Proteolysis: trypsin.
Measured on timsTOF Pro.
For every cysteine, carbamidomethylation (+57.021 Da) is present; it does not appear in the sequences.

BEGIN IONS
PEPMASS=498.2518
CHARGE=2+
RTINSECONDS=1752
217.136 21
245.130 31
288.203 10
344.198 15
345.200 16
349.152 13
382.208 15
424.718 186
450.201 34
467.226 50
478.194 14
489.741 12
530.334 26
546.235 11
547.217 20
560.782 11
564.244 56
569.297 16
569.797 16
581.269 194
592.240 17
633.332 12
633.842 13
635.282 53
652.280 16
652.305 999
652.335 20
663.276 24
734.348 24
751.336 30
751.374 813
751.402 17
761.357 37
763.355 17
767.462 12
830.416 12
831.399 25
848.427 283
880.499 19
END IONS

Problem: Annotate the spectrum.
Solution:
- y_4, 581.27
- y_5, 652.31
- y_6, 751.37
- y_7, 848.43
- y_7(2+), 424.72
- b_2, 245.13
- b_3, 344.20
- y_4-NH3, 564.24
- y_5-NH3, 635.28
- y_6-NH3, 734.35
- y_7-H2O, 830.42
- y_7-NH3, 831.40
- a_2, 217.14
- precursor-NH3(2+), 489.74
- AQYD internal, 478.19

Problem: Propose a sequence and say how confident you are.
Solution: FPVAQYDR (99%)

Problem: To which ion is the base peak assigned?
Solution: Ion: y_5. m/z: 652.305. Corresponds to the last 5 residues (AQYDR), charge 1+.

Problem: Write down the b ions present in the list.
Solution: b2 and b3.